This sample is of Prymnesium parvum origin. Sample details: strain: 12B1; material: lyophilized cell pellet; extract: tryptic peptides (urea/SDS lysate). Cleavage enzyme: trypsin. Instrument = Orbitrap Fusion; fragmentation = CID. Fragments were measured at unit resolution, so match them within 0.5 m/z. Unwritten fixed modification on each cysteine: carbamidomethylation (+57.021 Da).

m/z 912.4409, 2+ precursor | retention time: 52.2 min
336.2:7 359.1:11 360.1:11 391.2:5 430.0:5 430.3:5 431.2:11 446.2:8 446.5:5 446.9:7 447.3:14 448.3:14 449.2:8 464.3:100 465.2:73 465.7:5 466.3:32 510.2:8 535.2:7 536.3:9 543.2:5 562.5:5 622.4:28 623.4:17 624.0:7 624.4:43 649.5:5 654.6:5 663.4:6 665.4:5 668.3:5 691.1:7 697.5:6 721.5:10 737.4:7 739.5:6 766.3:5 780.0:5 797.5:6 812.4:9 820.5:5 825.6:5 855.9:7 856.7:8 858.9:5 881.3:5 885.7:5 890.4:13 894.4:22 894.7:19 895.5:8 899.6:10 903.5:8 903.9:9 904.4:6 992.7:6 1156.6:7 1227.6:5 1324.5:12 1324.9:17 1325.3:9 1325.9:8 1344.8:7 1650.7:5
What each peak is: 562.5: y4, 649.5: y5, 899.6: y7, 1156.6: y10, 1227.6: y11, 1324.9: y12, 855.9: y15^2, 668.3: b6, 737.4: b7-18, 812.4: y6 or b8, 903.5: prec-18^2
First choice: IPECPASGISYSHIHR
Estimated probability: 0.90
Elemental formula: C79H122N24O24S
Calculated monoisotopic mass: 1822.8785 Da
Matched intensity: 11%
Source protein: VCBS repeat-containing protein (AB1Y20_021665, A0AB34JKC1)
Taxon: Prymnesium parvum
Measured neutral mass: 1822.867 Da
Order taken from the database: P2-C4, S7-I9, S10-Y11, H13-R16